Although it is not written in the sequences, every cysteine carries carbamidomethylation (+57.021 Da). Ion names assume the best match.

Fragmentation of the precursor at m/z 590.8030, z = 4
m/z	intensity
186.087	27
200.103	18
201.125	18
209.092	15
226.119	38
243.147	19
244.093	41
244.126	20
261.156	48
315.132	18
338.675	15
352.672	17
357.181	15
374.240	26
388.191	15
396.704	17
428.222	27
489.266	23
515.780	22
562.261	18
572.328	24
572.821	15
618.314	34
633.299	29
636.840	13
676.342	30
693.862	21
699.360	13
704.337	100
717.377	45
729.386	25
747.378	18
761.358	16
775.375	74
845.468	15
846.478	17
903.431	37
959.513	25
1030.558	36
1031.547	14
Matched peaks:
mz,ion
261.156,y2+
374.240,y3+
489.266,y4+
618.314,y5+
717.377,y6+
845.468,y7+
959.513,y8+
1030.558,y9+
515.780,y9++
572.328,y10++
636.840,y11++
693.862,y12++
729.386,y13++
428.222,b4+
704.337,b6+
352.672,b6++
775.375,b7+
388.191,b7++
903.431,b8+
243.147,y2-H2O+
699.360,y6-H2O+
244.126,a3+
676.342,a6+
747.378,a7+
186.087,int. AN
200.103,int. AQ
244.093,int. NE
315.132,int. ANE
562.261,int. ERFE
Shortlist:
* AAERFEAQANELANKVEDLNK	99%
Chemical formula: C100H162N30O36
Calculated monoisotopic mass: 2359.1768 Da
Precursor error: +2.6 ppm
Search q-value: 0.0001
Source protein: Paramyosin (unc-15, P10567)
Measured neutral mass: 2359.183 Da

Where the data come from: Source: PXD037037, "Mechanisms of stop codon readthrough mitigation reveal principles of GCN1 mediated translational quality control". The study's record names Caenorhabditis elegans and Homo sapiens. Digestion enzyme: trypsin. The spectra come from Q Exactive HF, and fragmentation was by HCD.